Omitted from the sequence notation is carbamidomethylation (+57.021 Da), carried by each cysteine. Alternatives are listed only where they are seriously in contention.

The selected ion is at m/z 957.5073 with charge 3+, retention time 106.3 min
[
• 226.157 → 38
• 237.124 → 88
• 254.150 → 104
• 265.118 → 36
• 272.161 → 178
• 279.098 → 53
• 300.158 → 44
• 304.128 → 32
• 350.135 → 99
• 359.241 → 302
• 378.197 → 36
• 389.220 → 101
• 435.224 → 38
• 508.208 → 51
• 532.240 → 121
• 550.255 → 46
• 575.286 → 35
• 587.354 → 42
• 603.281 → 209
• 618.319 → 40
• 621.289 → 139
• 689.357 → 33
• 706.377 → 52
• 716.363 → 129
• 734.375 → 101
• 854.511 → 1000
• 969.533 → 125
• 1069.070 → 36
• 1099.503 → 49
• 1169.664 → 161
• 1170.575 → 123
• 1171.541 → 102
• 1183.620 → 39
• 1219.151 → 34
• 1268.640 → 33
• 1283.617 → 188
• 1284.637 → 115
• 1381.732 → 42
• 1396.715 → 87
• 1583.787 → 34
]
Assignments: 359.24 [y3 +ALR]; 587.35 [y5 +LD]; 854.51 [y8 +PAV]; 969.53 [y9 +D]; 1169.66 [y11 +SI]; 1381.73 [y13 +PD]; 1069.07 [y21++]; 272.16 [b3 +LGT]; 435.22 [b4 +Y]; 550.26 [b5 +D]; 621.29 [b6 +A]; 734.38 [b7 +I]; 254.15 [b3-H2O]; 532.24 [b5-H2O]; 603.28 [b6-H2O]; 716.36 [b7-H2O]; 706.38 [a7]; 237.12 [internal TY-CO]; 265.12 [internal TY]; 279.10 [internal YD]; 300.16 [internal DAI]; 350.14 [internal YDA]
ID: LGTYDAIIAAAADRSPDSIDPAVLDALR
ID confidence: 0.90
Competing matches: none close
Elemental formula: C125H204N34O43
Theoretical neutral mass: 2869.4822 Da
Precursor error: +6.2 ppm
Matched intensity: 73%
Bonds covered: 11 of 27
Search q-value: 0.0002

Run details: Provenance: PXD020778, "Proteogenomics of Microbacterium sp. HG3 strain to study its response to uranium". The origin of the sample is Microbacterium sp. Proteins were separated by SDS-PAGE, gel bands were excised and digested with trypsin, and peptides were analysed by nanoLC-MS/MS with a 180-min gradient on a Q Exactive HF. The sample: strain: HG3. Peptides were produced with trypsin as the protease. What were the spectra measured on? Q Exactive HF.